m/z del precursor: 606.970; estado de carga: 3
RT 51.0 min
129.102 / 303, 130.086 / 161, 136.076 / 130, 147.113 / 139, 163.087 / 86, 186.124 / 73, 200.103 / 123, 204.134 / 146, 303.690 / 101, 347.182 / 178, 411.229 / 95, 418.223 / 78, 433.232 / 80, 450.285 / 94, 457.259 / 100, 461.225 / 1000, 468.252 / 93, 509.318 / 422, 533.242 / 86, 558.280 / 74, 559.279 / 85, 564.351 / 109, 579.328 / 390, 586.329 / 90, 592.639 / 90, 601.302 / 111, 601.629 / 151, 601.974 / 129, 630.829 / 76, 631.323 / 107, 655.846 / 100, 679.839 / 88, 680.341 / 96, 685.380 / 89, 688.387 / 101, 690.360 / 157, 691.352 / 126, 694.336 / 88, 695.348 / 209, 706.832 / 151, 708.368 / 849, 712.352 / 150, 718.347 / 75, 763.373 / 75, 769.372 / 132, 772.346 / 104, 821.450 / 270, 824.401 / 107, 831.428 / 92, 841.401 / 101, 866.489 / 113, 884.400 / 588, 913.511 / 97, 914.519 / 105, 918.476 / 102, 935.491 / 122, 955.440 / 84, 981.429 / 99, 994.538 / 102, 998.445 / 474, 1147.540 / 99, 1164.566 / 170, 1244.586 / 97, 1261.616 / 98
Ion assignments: y1 147.113; y3 450.285; y4 579.328; y5 708.368; y6 821.450; y6++ 411.229; y7 935.491; y7++ 468.252; y10 1164.566; y11 1261.616; y12++ 679.839; b2 347.182; b3 461.225; b4 558.280; b6 712.352; b7 769.372; b8 884.400; b9 998.445; y1-H2O 129.102; y1-NH3 130.086; y5-H2O 690.360; y7-NH3 918.476; y10-NH3 1147.540; y11-NH3 1244.586; b6-H2O 694.336; a1 163.087; a3 433.232; y12++ isotope 680.341
Rank 1: (+43.01)-FRNPPGGDNLEERFK
Estimated confidence: confident
Alternative assignments: none close
Modifications: carbamylation on the N-terminus; Formula: C79H119N25O25; Monoisotopic mass: 1817.8809 Da; Intensity explained: 60%; Bonds covered: 12 of 14; Source protein: Cell cycle control protein 50A (TMEM30A, Q9NV96); Position in protein: 214-228

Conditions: The sample is from Homo sapiens. Recorded for this sample: strain: U2OS; treatment: hydroxyurea; time: 24 h; extract: His10-SUMO-2 conjugate purification (denaturing). Enzyme: trypsin. Fragmentation used: HCD.